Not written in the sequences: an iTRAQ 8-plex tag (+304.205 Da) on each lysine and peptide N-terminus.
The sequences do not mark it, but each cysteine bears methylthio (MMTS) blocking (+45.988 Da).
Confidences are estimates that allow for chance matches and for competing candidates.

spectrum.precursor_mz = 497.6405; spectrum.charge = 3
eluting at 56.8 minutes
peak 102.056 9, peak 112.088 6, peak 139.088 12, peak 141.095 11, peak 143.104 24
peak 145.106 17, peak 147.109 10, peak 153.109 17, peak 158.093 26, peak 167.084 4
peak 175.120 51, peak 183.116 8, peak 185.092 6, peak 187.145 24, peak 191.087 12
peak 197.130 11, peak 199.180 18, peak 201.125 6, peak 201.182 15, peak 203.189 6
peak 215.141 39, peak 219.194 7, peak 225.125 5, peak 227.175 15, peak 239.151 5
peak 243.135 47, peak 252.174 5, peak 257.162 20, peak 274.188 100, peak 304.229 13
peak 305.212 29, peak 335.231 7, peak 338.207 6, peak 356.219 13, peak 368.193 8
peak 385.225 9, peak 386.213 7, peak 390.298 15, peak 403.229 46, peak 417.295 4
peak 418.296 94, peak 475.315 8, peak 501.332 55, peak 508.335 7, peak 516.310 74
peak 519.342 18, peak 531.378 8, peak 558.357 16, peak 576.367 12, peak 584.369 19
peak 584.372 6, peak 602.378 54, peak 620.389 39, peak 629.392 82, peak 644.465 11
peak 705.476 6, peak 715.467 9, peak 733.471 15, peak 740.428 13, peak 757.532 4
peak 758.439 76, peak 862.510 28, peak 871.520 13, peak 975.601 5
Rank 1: LTTLELLEVR
Estimated probability: 99%
Molecular formula: C60[13C]7H119N16[15N]O20
Precursor error: -1.7 ppm
Cleavages seen: 9 of 9
Protein: Spectrin beta chain, non-erythrocytic 1 (SPTBN1, Q01082)
Location: 2079-2088
Protein's organism: Homo sapiens
Observed mass: 1489.900 Da
Fragment ions: imm E at 102.056 | imm R-NH3 at 112.088 | y1-NH3+ at 158.093 | y1+ at 175.120 | internal-LL-CO at 199.180 | internal-LL at 227.175 | internal-LE at 243.135 | y2-NH3+ at 257.162 | y2+ at 274.188 | whole tag at 305.212 | internal-LEL-H2O at 338.207 | internal-LEL at 356.219 | a1+ at 390.298 | y3+ at 403.229 | b1+ at 418.296 | b2-H2O+ at 501.332 | y4+ at 516.310 | b2+ at 519.342 | b3-H2O+ at 602.378 | b3+ at 620.389 | y5+ at 629.392 | a4+ at 705.476 | b4-H2O+ at 715.467 | b4+ at 733.471 | y6-H2O+ at 740.428 | y6+ at 758.439 | b5+ at 862.510 | y7+ at 871.520 | b6+ at 975.601

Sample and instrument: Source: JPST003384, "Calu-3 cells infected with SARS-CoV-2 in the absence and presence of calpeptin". The sample was prepared from Homo sapiens. Recorded for this sample: strain: Calu-3; material: cells. Proteins were proteolysed with trypsin. Source instrument: TripleTOF 5600.